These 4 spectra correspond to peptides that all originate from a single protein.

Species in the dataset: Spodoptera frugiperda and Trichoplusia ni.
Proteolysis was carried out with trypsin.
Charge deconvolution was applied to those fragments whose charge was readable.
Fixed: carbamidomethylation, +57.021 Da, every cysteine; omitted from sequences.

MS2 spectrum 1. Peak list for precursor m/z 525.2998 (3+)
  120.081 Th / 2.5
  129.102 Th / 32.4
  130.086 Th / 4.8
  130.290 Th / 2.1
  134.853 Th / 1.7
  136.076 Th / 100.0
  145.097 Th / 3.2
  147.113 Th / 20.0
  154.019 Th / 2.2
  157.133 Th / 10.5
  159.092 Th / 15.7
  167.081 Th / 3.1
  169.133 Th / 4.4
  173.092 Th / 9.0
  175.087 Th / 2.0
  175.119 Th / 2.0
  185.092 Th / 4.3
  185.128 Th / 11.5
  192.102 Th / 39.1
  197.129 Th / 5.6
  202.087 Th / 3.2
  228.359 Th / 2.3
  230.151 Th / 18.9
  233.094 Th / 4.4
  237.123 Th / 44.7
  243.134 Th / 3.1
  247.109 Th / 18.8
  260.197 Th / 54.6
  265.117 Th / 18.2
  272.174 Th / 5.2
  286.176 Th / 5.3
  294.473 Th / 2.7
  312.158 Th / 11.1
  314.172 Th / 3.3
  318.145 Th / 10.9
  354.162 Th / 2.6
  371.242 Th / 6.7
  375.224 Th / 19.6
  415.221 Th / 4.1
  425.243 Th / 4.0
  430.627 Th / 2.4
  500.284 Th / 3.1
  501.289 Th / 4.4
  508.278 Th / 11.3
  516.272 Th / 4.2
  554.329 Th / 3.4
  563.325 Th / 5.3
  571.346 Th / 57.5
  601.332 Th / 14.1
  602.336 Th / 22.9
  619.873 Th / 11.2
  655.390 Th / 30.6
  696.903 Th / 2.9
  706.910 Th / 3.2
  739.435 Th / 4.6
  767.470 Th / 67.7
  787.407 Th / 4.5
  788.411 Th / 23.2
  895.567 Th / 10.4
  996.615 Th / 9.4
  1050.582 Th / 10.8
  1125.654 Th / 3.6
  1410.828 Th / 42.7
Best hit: YTALETKPVPVN[+0.9840]LK
How sure: 0.99
Alternative assignments: none close
Fragment matches: y1-H2O at 129.10 | y1-NH3 at 130.09 | immonium Y at 136.08 | int(TA-CO) at 145.10 | y1 at 147.11 | int(AL-CO) at 157.13 | int(PV-CO) at 169.13 | int(TA) at 173.09 | int(AL) at 185.13 | int(PV) at 197.13 | int(TK) at 230.15 | a2 at 237.12 | int(LE) at 243.13 | b2-H2O at 247.11 | y2 at 260.20 | b2 at 265.12 | y5++ at 286.18 | int(PVN[+0.9840]) at 312.16 | int(ALE) at 314.17 | b3-H2O at 318.15 | y3 at 375.22 | int(TALE) at 415.22 | int(PVN[+0.9840]L) at 425.24 | int(PVPVN[+0.9840]) at 508.28 | y10++ at 563.33 | y5 at 571.35 | y11++ at 619.87 | y12++ at 655.39 | y13-H2O++ at 696.90 | y7 at 767.47 | y8 at 895.57 | y9 at 996.62 | y10 at 1125.65 | y13 at 1410.83

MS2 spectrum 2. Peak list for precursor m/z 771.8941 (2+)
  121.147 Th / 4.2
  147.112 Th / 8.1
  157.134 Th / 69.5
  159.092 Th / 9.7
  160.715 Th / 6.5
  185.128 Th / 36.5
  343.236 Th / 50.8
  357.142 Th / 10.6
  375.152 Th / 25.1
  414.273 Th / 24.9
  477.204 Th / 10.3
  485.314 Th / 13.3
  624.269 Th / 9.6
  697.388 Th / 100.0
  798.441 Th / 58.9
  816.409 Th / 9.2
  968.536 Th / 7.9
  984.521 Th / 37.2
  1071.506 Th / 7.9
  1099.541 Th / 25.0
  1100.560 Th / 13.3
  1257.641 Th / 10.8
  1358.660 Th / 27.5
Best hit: AITGTDWTPN[+0.9840]AAPVK
How sure: 0.98
Alternative assignments: none close
Fragment matches: y1 at 147.11 | a2 at 157.13 | immonium W at 159.09 | b2 at 185.13 | y3 at 343.24 | int(TGTD) at 375.15 | y4 at 414.27 | y5 at 485.31 | y7 at 697.39 | y8 at 798.44 | y9 at 984.52 | y10 at 1099.54 | y13 at 1358.66

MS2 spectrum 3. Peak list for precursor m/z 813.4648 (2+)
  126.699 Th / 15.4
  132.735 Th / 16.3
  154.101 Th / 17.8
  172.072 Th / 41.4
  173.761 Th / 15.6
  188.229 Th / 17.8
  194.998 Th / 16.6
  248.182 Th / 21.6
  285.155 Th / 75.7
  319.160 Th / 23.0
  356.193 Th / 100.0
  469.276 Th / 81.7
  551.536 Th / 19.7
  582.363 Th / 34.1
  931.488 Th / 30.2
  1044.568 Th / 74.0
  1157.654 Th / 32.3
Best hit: [+43.0058]-QIALLLTQIAAQGDK
How sure: 0.90
Alternative assignments: none close
Fragment matches: b1 at 172.07 | b2 at 285.16 | y3 at 319.16 | b3 at 356.19 | b4 at 469.28 | b5 at 582.36 | y9 at 931.49 | y10 at 1044.57 | y11 at 1157.65

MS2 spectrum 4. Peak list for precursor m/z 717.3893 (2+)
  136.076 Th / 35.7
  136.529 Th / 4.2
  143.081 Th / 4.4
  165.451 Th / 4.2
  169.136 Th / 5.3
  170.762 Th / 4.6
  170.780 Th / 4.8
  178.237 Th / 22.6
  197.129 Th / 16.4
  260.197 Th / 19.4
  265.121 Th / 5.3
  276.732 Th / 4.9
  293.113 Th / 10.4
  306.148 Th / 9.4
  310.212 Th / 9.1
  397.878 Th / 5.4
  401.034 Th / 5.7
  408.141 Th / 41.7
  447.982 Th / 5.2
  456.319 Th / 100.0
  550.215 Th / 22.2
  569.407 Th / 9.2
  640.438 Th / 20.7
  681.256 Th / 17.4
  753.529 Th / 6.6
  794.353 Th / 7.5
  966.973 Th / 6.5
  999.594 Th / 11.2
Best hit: [+43.0058]-VYEDMLAIPVIK
How sure: 0.90
Alternative assignments: none close
Fragment matches: immonium Y at 136.08 | b1 at 143.08 | int(PV) at 197.13 | y2 at 260.20 | int(YE) at 293.11 | b2 at 306.15 | int(IPV) at 310.21 | int(YED) at 408.14 | y4 at 456.32 | b4 at 550.22 | y5 at 569.41 | y6 at 640.44 | b5 at 681.26 | y7 at 753.53 | b6 at 794.35 | y9 at 999.59

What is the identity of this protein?
Bifunctional glutamate/proline--tRNA ligase (LOC113498448, A0A7E5W0U1, Trichoplusia ni).